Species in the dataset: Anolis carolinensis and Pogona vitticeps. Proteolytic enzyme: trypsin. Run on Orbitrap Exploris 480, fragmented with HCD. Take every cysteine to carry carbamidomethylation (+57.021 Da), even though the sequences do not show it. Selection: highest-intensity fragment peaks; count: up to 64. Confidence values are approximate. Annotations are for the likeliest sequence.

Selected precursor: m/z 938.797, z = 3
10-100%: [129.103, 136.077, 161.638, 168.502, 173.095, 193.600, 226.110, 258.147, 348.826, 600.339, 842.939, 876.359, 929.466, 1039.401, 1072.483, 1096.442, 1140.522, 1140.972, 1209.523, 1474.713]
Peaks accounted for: 600.339 [y5] | 929.466 [y8 +EEA] | 258.147 [b2 +KE] | 1072.483 [b18^2] | 129.103 [y1-18] | 1140.522 [y10-17] | 136.077 [imm. Y]
ID: KETFFNWYKDGAGLEVEEAPDLQK
Estimated probability: 60%
Also possible: none of these, probability 40%